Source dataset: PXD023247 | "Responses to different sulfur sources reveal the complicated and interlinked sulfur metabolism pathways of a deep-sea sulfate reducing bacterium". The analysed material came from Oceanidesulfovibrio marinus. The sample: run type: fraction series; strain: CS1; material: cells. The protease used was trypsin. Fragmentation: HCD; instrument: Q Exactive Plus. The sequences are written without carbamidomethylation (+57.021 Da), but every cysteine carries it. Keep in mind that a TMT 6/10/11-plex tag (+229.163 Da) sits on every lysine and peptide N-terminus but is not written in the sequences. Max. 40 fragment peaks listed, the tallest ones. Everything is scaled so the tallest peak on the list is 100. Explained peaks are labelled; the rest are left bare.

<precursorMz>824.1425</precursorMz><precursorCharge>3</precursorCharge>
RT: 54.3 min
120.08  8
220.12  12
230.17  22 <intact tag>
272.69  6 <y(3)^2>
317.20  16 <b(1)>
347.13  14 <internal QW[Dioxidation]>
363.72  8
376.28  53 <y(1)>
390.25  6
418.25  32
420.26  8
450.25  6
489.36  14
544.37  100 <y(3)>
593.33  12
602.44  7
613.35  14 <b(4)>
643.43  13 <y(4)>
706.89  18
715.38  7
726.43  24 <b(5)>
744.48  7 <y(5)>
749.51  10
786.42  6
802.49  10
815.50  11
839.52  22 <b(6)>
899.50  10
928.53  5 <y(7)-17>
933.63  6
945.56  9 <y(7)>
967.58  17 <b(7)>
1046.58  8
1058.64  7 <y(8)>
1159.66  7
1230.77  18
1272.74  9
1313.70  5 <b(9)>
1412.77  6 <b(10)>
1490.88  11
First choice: SPAQILQW[Dioxidation]QVLSNTVPAK
Confidence: strong
Calculated monoisotopic mass: 2469.3997 Da
Precursor error: +2.4 ppm
Bonds covered: 12 of 17
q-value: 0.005
Source protein: Kappa-casein (CSN3, P02668)
Stretches of unproven order: P2-Q4, W8-Q9, S12-N13, P16-A17